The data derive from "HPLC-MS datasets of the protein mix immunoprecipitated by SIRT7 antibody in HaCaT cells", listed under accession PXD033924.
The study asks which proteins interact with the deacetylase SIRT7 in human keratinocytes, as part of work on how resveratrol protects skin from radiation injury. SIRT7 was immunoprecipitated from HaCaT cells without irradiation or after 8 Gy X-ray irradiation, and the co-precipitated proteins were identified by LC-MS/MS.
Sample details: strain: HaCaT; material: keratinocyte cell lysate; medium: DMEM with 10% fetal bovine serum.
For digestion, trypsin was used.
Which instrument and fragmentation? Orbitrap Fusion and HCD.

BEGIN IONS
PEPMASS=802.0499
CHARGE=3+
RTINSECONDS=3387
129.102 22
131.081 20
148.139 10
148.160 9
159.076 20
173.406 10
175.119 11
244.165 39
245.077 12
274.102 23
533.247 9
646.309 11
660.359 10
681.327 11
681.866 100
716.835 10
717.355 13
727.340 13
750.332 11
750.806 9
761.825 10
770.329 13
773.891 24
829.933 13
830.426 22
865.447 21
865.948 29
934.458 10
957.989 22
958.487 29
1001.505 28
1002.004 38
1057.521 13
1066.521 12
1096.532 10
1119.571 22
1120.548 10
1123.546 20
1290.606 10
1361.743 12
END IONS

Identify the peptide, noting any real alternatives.
SADESGQALLAAGHYASDEVREK [near certain, 99%]

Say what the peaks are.
129.102	y1-H2O
131.081	a2
159.076	b2
274.102	b3
646.309	b14-NH3²⁺
660.359	y5
681.327	y12²⁺
716.835	y13²⁺
727.340	b15-H2O²⁺
829.933	y15²⁺
865.447	y16²⁺
865.948	y16²⁺ 13C
957.989	y18²⁺
958.487	y18²⁺ 13C
1001.505	y19²⁺
1002.004	y19²⁺ 13C
1057.521	y20-NH3²⁺
1096.532	y9
1123.546	y21²⁺
1290.606	y11